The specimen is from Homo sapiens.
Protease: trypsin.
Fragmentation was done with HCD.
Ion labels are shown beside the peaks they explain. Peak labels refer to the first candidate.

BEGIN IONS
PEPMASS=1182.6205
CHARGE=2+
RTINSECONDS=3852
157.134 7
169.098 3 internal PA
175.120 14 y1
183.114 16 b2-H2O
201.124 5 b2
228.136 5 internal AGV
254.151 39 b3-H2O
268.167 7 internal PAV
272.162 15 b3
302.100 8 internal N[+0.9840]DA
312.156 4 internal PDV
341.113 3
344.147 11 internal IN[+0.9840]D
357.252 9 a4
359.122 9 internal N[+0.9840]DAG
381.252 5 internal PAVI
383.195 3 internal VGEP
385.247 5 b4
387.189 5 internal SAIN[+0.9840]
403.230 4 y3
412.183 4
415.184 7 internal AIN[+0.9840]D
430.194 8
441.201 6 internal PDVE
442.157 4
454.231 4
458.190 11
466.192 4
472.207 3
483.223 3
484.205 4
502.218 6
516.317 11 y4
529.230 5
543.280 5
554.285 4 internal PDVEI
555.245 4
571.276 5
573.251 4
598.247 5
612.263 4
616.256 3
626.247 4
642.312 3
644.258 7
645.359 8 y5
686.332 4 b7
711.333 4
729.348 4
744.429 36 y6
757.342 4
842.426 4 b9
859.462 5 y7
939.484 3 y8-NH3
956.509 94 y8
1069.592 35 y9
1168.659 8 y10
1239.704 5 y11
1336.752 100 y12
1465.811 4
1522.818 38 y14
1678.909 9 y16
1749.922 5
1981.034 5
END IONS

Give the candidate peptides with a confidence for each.
1. ISAIN[+0.9840]DAGVGEPAVIPDVEIVER | 99%

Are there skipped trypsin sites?
None were missed.